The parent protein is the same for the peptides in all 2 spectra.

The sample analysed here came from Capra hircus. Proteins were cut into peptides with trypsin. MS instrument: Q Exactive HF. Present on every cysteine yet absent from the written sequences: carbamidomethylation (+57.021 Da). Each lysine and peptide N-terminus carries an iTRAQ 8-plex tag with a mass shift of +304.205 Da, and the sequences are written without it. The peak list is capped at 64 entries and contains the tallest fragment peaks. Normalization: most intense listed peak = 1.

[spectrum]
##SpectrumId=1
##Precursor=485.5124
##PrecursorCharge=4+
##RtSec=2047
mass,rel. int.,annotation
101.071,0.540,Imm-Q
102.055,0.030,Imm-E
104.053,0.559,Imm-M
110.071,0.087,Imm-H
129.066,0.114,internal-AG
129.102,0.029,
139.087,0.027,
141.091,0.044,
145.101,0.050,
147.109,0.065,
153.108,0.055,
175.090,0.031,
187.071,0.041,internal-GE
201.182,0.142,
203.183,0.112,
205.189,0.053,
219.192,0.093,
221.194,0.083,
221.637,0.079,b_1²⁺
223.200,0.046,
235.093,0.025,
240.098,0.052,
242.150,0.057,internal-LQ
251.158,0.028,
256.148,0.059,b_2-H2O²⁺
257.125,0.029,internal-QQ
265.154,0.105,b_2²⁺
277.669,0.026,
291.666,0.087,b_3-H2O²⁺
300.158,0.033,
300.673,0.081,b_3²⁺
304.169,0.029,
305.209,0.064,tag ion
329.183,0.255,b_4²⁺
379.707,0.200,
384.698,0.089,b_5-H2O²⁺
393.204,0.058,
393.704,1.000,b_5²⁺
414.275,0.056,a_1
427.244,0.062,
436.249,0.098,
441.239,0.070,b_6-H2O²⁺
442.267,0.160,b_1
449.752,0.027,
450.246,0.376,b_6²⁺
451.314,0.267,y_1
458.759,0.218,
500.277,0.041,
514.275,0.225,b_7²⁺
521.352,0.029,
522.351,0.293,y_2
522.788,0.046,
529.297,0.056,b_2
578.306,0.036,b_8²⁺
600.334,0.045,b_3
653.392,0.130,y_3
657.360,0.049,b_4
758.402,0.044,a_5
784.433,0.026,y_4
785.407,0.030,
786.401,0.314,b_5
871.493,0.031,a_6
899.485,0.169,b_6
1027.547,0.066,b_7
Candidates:
  HSAGELQQMMAK (confidence 99%)

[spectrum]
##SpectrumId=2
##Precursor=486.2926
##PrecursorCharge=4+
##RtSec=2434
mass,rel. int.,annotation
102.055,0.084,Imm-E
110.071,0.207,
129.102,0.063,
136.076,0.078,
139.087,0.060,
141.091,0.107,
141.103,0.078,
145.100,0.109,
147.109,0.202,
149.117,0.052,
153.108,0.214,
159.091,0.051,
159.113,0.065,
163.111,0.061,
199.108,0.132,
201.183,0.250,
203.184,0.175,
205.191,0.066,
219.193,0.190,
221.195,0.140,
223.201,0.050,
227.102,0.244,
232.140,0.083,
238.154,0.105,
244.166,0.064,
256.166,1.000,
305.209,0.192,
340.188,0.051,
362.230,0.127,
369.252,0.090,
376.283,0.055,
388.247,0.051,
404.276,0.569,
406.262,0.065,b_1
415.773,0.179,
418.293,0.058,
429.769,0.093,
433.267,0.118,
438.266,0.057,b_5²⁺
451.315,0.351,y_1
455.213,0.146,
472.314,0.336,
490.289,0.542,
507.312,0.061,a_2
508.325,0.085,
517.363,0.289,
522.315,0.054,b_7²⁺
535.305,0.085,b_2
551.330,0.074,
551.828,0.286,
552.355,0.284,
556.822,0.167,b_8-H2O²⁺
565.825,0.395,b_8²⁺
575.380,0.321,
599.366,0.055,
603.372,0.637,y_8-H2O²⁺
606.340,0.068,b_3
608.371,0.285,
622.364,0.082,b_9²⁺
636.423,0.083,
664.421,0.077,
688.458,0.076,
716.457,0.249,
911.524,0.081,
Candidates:
  TEAIRPASIFTK (confidence 99%)

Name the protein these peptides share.
Carnitine O-palmitoyltransferase 2, mitochondrial (CPT2, A0A452EJ15).

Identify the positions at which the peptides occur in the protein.
TEAIRPASIFTK (499-510), HSAGELQQMMAK (523-534).

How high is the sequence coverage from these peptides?
They account for 24 of the protein's 658 residues (4%).